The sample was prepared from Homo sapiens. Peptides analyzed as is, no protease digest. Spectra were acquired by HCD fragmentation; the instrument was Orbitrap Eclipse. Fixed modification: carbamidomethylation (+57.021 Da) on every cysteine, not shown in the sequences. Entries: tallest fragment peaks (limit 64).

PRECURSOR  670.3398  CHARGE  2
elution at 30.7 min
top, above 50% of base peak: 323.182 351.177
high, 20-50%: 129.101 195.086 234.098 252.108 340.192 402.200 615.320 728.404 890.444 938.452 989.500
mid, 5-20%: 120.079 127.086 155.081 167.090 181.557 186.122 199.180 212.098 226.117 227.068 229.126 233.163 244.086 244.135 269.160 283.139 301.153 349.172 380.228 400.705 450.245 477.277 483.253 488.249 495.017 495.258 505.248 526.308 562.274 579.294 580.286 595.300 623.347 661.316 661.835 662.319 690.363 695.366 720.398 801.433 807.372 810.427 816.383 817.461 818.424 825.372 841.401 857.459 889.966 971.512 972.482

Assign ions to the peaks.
{"120.079": "F immonium", "167.090": "a_2", "195.086": "b_2", "234.098": "b_3-18", "252.108": "b_3", "323.182": "a_4", "351.177": "b_4", "400.705": "b_9-18(2+)", "483.253": "b_10(2+)", "495.258": "y_9(2+)", "505.248": "b_6", "562.274": "b_7", "595.300": "b_12-18(2+)", "615.320": "int(PGGKQF)", "661.835": "precursor-17(2+)", "690.363": "b_8", "818.424": "b_9", "971.512": "y_9-18", "972.482": "y_9-17", "989.500": "y_9"}

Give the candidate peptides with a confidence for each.
HGGVPGGKQFIEN (prob. 99%)

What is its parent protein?
Extracellular glycoprotein lacritin (LACRT, Q9GZZ8), residues 107 to 119.

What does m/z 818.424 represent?
The peak at m/z 818.424 is assigned to b_9, which represents the first 9 residues (HGGVPGGKQ), charge 1+.

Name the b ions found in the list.
b2, b3, b4, b6, b7, b8, b9 and b10.

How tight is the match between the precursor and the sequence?
The m/z calculates to 670.3413, so the error is -2.2 ppm.